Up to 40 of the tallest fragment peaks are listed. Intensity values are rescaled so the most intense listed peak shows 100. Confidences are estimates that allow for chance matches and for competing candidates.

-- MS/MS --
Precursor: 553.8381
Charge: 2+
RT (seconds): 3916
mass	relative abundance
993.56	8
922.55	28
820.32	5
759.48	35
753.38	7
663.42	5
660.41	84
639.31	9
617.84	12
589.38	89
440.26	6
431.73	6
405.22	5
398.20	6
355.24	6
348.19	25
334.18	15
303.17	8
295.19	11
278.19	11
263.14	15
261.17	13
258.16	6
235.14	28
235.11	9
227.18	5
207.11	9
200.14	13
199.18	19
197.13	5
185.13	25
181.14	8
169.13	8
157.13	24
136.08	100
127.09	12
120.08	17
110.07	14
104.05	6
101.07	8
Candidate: LAYVAPTIPR[+6.0201], probability 99%
Chemical formula: C46[13C]6H85N13O13
Theoretical neutral mass: 1105.6591 Da
Matched intensity: 73%
Bond coverage: 6 of 9
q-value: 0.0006
Source protein: Protein phosphatase 1 regulatory subunit 12A (PPP1R12A, O14974)
Protein positions: 494-503
Order taken from the database: L1-A2, P6-I8
Annotation:
mz,ion
136.08,Y immonium
157.13,a2+
181.14,y1+
185.13,b2+
207.11,AY-CO internal
235.11,AY internal
235.14,YV-CO internal
261.17,y2-NH3+
263.14,YV internal
278.19,y2+
295.19,y5++
334.18,AYV internal
348.19,b3+
405.22,AYVA internal
589.38,y5+
660.41,y6+
759.48,y7+
922.55,y8+

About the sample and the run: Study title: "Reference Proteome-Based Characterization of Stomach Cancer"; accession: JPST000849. Organism: Homo sapiens. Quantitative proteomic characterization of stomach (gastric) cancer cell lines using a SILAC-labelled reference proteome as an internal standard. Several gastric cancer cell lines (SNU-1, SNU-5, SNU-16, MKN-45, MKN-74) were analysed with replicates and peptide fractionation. Experimental condition: strain: SNU-1; material: cells; health: stomach cancer; fraction: fraction 7. Enzymatic digestion was performed using trypsin. Acquired on Q Exactive with HCD.